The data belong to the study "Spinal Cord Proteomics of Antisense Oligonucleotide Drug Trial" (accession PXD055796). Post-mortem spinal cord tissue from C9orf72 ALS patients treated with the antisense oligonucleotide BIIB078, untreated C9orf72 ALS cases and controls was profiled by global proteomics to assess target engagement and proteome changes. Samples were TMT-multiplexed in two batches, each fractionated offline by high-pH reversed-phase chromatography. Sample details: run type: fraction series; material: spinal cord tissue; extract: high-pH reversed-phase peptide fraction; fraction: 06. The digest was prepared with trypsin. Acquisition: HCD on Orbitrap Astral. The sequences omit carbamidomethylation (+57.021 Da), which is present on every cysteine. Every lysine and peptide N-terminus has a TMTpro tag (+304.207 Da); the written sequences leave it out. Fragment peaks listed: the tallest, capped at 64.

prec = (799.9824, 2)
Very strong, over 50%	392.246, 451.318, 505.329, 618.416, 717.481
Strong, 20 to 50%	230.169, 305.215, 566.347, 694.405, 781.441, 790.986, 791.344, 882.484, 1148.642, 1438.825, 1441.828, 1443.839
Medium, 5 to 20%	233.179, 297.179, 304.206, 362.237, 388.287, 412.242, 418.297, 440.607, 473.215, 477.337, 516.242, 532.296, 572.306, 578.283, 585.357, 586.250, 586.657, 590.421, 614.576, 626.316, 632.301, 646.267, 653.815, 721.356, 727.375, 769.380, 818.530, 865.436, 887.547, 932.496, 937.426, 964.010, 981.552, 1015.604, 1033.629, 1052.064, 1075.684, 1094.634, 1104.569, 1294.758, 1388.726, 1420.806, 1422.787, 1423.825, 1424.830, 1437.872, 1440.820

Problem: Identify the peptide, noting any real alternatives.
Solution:
* SILVTSQDK (99%)

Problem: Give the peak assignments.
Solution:
mz,ion
451.318,y1
566.347,y2
694.405,y3
781.441,y4
882.484,y5
981.552,y6
1094.634,y7
392.246,b1
505.329,b2
618.416,b3
717.481,b4
818.530,b5
1033.629,b7
1148.642,b8
887.547,b6-H2O
1015.604,b7-H2O
477.337,a2
590.421,a3
790.986,prec-H2O++
305.215,cleaved tag

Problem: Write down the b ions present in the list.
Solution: b1, b2, b3, b4, b5, b7 and b8.

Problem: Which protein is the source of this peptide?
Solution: Ral guanine nucleotide dissociation stimulator (RALGDS, Q12967), residues 816 to 824 (shared; other genes: 1).

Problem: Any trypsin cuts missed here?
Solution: No missed cleavages.

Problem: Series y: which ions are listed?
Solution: y1, y2, y3, y4, y5, y6 and y7.